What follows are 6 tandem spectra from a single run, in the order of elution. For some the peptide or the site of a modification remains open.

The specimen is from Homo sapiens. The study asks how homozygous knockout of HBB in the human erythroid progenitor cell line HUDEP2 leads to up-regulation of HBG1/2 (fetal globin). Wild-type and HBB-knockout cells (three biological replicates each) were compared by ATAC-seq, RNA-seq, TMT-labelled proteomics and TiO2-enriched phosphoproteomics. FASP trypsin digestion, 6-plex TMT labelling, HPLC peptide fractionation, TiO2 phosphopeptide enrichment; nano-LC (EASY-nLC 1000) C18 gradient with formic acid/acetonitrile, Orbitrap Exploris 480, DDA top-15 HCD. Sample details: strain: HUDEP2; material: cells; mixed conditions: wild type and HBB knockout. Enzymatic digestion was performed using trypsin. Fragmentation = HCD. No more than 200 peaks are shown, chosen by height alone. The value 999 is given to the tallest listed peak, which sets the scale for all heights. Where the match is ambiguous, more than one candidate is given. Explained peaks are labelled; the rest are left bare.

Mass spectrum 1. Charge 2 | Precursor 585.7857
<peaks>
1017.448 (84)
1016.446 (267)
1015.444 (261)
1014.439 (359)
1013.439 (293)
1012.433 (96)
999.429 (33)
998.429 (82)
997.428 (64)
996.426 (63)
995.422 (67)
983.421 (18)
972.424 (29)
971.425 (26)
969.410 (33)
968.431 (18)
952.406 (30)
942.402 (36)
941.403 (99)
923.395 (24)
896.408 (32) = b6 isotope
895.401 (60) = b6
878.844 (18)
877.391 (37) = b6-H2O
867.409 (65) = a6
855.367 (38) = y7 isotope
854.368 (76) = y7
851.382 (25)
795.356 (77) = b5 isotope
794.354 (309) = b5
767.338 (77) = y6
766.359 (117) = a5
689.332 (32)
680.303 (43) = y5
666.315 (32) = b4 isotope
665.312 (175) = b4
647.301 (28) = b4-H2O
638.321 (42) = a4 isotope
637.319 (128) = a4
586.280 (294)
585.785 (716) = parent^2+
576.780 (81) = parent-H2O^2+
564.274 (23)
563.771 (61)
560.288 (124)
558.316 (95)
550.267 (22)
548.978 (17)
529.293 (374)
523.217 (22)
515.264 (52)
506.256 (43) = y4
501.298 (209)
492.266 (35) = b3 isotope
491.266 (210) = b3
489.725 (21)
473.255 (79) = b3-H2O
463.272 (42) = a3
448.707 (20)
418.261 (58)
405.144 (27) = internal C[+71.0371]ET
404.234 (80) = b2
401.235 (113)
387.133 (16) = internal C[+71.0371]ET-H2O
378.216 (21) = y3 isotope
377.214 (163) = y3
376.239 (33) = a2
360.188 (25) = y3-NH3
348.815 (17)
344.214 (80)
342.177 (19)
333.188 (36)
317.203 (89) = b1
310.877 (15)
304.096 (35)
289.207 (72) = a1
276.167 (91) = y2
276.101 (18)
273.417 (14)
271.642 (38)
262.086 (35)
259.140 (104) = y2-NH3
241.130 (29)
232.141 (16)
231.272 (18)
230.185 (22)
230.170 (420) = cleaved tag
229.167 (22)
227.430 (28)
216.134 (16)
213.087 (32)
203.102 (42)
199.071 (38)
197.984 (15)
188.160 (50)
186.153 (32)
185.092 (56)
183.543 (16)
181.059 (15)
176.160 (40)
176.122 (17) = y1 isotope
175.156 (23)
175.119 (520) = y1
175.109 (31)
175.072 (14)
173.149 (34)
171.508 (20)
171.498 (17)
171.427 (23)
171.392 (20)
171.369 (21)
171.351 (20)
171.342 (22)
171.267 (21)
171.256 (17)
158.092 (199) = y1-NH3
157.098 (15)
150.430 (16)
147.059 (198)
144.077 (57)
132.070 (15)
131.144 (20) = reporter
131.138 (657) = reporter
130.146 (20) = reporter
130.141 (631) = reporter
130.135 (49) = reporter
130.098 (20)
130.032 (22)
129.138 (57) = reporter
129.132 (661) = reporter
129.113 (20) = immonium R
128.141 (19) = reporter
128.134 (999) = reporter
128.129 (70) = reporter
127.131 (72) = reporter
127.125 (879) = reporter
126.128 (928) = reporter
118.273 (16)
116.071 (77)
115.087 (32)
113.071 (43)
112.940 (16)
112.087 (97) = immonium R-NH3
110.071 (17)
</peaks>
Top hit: [+229.1629]-SSSC[+71.0371]ETTR
P(correct): 90%
Protein: La-related protein 4 (LARP4, Q71RC2)
Precursor neutral mass: 1169.557 Da

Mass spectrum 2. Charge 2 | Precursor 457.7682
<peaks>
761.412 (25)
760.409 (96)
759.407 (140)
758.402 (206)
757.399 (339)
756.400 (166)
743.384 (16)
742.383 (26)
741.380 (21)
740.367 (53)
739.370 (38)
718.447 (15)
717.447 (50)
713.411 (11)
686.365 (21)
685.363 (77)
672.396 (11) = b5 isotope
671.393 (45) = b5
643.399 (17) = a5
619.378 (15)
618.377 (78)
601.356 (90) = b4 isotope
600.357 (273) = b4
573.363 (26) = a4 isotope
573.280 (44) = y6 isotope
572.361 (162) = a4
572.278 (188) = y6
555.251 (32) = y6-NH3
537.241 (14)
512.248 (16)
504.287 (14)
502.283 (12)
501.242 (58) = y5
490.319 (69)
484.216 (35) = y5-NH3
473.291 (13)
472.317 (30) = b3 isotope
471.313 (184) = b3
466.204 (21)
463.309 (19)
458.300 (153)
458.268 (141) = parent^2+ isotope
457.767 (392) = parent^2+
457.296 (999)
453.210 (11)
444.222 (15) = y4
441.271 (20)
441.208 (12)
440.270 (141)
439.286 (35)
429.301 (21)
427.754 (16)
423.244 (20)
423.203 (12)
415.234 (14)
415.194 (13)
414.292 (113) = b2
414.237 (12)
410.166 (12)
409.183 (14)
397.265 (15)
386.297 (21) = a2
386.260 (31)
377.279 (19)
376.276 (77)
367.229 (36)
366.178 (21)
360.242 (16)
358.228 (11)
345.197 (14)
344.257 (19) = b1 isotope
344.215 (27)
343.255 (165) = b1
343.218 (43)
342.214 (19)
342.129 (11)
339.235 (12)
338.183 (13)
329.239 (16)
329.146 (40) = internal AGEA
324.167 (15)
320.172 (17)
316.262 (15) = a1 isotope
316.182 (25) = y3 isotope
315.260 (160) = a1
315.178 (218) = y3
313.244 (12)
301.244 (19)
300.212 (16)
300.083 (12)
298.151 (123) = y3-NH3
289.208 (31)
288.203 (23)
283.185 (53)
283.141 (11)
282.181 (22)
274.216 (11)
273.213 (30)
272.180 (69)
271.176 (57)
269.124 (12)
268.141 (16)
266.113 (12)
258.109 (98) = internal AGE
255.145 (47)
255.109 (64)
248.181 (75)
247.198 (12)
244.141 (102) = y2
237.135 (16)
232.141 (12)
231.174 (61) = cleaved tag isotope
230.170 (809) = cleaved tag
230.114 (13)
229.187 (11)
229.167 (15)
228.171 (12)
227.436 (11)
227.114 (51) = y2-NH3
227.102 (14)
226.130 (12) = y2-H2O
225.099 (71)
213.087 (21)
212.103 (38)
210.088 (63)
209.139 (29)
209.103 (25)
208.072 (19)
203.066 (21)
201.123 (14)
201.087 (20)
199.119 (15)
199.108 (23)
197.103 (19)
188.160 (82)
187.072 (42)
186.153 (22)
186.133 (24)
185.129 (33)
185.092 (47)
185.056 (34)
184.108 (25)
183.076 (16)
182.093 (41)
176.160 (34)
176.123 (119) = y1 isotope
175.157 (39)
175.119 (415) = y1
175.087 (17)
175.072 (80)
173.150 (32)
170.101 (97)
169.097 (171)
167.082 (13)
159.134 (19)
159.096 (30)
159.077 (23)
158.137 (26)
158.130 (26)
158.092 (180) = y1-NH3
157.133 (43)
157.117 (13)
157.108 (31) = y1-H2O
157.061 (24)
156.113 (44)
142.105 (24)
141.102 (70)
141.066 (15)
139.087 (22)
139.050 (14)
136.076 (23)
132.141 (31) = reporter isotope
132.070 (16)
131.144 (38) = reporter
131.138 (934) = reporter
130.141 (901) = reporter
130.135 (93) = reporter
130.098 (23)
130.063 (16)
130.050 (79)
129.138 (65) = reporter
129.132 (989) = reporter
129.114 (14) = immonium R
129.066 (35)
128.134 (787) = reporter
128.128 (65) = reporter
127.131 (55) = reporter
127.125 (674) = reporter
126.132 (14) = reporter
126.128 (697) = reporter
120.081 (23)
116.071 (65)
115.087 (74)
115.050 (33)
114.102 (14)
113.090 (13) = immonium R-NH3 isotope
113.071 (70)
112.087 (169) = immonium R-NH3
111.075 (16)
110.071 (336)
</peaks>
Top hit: [+229.1629]-IAGEAS[-18.0106]R
P(correct): 90%
Calculated mass: 913.5184 Da
Backbone bonds with an ion: 6 of 6
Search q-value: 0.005
Precursor neutral mass: 913.522 Da
Stretches of unproven order: none

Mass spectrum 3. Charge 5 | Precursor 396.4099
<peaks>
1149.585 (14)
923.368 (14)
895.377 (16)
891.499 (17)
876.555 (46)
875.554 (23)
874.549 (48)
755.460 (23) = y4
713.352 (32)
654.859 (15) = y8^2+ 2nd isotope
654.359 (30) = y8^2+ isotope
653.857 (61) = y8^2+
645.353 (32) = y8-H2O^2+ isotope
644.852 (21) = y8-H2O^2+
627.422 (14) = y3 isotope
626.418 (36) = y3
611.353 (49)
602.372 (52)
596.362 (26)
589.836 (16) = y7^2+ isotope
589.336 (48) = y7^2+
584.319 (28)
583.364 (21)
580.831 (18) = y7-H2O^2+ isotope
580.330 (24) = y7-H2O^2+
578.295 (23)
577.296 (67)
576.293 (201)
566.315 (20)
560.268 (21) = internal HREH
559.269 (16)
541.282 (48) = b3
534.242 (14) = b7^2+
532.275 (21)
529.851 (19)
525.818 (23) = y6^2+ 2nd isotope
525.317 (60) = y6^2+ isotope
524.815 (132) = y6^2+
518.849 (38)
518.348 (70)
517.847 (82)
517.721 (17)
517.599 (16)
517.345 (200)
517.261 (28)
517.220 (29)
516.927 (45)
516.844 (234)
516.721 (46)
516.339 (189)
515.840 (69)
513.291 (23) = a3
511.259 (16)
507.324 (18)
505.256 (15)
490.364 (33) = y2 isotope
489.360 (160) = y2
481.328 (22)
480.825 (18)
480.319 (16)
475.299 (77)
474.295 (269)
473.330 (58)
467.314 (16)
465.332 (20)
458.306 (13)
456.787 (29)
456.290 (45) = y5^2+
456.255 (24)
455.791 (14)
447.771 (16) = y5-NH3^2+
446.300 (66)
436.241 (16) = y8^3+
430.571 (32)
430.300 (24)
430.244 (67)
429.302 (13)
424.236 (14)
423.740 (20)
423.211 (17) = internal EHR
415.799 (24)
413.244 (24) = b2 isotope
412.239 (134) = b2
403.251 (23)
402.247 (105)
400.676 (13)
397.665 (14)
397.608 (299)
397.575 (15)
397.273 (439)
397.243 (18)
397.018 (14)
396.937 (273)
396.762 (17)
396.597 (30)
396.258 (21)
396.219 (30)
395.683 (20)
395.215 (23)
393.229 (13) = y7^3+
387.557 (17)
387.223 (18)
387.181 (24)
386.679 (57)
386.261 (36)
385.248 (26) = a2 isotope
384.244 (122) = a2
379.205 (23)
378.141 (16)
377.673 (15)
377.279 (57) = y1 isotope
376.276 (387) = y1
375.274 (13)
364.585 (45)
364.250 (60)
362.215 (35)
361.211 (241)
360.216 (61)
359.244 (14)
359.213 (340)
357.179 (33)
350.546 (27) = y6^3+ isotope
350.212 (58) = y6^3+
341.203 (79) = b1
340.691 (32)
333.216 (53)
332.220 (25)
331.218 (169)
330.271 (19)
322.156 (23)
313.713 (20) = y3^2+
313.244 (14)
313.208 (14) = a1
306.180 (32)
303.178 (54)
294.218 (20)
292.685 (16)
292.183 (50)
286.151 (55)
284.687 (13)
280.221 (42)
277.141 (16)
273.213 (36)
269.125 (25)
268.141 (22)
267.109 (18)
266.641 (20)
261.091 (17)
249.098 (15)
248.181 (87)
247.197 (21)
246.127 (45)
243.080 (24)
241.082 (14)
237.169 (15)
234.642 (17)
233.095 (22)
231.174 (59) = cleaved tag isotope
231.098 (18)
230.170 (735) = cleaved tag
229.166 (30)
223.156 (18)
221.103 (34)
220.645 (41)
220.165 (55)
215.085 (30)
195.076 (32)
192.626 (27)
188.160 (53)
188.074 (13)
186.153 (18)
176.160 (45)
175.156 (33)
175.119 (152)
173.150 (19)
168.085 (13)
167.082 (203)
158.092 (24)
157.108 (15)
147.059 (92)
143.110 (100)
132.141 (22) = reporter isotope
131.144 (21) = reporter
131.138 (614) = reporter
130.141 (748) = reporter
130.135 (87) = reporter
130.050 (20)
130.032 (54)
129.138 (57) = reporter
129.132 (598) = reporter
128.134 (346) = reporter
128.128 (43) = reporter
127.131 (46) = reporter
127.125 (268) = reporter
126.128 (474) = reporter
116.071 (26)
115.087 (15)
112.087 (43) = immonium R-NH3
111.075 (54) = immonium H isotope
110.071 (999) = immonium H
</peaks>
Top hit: [+229.1629]-E[-18.0106]AEMEEHREHIK[+229.1629]
P(correct): 45%
Close rivals: [+229.1629]-EAE[-18.0106]MEEHREHIK[+229.1629] (40%); none of these (15%)
Same sequence; the site is what is uncertain.
Precursor neutral mass: 1977.013 Da

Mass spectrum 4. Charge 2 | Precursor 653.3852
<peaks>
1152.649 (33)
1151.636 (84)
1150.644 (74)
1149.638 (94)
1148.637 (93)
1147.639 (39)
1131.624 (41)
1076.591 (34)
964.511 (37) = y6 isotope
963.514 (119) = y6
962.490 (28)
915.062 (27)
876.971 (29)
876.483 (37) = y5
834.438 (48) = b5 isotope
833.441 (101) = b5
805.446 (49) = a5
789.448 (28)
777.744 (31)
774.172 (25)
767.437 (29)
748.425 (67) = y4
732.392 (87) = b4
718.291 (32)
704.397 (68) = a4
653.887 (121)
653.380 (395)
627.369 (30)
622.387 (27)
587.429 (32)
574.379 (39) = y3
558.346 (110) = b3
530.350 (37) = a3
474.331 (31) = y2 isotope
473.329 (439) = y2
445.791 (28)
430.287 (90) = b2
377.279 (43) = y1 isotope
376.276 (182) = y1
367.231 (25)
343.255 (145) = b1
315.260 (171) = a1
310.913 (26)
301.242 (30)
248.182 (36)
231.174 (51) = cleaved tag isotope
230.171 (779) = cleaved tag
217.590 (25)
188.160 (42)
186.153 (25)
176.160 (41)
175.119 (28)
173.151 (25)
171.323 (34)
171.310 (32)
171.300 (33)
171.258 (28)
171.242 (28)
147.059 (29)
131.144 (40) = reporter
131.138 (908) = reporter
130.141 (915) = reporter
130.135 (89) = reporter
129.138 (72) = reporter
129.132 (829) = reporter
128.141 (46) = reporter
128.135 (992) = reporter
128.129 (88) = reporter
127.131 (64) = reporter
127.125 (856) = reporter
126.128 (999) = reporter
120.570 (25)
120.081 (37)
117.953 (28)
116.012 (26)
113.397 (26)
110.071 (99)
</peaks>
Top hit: [+229.1629]-ISQC[+71.0371]TPK[+229.1629]
P(correct): 90%
Protein: Malate dehydrogenase, mitochondrial (MDH2, P40926)
Precursor neutral mass: 1304.756 Da

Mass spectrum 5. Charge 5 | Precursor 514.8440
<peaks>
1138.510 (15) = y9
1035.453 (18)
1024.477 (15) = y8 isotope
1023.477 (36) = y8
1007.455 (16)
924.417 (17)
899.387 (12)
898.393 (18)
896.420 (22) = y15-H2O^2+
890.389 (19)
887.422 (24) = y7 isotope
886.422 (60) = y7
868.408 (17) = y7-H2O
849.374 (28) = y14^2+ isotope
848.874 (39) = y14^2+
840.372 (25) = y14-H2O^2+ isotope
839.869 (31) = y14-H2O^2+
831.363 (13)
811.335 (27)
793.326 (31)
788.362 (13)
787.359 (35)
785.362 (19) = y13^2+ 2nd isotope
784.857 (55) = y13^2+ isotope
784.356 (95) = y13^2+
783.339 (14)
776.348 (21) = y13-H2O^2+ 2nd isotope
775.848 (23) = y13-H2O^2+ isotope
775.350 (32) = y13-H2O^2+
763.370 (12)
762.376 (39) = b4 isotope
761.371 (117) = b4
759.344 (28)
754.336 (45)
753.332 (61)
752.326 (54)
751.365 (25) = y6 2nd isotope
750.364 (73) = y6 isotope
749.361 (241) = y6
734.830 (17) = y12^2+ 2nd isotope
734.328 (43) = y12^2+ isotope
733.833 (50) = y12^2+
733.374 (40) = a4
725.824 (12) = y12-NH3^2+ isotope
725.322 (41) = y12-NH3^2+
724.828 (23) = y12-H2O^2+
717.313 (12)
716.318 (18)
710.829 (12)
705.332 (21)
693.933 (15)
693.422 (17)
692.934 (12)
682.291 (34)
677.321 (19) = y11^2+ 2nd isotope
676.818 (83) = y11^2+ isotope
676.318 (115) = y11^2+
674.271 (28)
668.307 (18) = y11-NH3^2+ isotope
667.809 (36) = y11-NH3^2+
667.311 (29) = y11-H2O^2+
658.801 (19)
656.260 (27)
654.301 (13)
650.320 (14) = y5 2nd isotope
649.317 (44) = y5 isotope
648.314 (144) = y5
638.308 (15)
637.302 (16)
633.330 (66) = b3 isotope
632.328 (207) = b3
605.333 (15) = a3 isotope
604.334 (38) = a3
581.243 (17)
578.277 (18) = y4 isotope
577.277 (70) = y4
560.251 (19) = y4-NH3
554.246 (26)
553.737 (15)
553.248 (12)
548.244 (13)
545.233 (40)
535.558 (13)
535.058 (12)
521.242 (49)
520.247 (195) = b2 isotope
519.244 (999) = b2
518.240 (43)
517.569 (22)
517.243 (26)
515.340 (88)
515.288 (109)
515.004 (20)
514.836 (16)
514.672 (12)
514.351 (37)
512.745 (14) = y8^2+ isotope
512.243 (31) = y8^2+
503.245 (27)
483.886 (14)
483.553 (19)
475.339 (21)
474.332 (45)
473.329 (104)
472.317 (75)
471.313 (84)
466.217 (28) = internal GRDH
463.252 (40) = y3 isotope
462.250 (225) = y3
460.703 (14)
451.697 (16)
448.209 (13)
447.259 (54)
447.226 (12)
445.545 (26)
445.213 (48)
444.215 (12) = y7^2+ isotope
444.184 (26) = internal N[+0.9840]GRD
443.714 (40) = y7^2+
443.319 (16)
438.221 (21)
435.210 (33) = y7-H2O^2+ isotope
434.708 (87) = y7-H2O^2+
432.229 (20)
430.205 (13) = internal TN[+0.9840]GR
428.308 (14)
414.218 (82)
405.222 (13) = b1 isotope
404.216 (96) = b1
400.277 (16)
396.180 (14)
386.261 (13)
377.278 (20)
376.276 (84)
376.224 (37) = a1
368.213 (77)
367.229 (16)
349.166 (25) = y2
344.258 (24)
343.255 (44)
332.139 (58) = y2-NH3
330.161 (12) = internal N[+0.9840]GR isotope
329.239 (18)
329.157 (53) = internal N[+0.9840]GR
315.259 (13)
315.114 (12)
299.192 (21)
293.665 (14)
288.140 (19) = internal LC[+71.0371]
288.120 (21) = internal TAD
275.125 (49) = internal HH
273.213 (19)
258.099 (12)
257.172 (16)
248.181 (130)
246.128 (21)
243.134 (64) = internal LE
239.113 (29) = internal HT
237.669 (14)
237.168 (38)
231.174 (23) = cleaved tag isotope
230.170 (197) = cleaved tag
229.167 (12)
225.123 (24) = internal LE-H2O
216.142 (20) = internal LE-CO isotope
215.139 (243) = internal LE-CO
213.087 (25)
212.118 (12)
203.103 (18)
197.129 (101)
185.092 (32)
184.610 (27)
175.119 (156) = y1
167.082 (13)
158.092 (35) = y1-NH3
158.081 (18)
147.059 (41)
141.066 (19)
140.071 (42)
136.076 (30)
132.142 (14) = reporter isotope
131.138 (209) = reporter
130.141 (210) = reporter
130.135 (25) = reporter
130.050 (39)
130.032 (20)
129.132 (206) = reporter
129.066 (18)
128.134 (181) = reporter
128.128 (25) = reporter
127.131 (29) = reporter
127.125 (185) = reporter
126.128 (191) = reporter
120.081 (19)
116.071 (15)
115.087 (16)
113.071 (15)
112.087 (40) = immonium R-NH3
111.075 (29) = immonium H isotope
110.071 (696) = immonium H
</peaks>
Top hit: [+229.1629]-C[+71.0371]DLELETN[+0.9840]GRDHHTADLC[+71.0371]R
P(correct): 90%
Protein: Protein-glutamine gamma-glutamyltransferase 2 (TGM2, P21980)
Precursor neutral mass: 2569.184 Da

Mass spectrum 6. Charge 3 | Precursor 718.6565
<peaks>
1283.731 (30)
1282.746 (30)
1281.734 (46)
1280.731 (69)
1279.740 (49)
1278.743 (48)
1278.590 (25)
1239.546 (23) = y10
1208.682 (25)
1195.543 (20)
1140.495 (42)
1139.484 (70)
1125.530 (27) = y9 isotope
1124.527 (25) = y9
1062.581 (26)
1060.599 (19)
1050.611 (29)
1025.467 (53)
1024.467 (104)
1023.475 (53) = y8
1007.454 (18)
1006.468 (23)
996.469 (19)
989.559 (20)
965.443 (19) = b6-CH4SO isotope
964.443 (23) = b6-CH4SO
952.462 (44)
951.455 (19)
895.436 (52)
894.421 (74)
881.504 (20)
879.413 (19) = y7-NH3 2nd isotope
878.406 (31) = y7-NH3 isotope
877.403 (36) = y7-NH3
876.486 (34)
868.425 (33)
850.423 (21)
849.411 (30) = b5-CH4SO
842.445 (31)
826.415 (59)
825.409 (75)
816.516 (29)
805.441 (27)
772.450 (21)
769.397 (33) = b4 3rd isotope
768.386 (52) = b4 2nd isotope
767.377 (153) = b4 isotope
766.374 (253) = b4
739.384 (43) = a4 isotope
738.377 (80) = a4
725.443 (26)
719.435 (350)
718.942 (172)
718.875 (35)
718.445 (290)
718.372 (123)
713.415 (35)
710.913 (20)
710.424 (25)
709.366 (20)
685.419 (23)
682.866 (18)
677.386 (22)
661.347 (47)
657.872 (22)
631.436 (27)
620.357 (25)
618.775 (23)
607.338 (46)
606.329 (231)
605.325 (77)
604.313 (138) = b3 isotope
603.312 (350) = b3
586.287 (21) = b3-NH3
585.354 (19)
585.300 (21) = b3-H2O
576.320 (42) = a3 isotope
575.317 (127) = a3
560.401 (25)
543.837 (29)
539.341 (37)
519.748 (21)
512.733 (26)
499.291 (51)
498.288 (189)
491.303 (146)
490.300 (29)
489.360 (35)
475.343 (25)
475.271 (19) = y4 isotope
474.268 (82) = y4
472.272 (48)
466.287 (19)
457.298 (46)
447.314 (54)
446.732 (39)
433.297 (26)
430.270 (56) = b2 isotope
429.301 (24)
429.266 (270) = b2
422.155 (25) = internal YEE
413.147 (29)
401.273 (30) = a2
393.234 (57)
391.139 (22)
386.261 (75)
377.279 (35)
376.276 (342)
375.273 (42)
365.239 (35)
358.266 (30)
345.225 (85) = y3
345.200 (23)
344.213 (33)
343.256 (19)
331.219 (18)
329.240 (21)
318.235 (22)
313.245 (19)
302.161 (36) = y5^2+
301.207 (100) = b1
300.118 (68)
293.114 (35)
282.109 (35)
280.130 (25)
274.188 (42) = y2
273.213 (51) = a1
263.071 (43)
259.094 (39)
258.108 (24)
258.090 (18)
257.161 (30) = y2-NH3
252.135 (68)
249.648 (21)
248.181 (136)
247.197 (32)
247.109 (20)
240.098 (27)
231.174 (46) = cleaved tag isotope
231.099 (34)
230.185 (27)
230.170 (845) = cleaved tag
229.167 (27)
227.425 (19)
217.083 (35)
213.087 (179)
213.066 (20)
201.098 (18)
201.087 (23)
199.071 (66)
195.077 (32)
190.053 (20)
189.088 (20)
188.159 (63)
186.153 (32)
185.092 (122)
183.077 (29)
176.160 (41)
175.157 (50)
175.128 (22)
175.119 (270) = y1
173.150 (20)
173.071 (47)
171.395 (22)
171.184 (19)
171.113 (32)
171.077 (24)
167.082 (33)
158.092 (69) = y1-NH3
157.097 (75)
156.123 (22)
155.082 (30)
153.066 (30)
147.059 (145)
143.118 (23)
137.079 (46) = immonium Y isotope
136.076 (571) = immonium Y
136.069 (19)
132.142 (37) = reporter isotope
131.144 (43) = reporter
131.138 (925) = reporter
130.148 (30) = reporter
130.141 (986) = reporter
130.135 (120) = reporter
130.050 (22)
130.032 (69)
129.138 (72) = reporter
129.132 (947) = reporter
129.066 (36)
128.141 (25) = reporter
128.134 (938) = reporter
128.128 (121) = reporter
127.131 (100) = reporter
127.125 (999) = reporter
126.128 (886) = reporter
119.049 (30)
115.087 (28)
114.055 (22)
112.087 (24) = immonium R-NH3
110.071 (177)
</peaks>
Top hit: [+229.1629]-AQC[+71.0371]YM[+15.9949]DTEQYEEAVR with an M+2 precursor
P(correct): 90%
Protein: DnaJ homolog subfamily C member 7 (DNAJC7, Q99615)
Precursor neutral mass: 2152.948 Da (M+2 peak)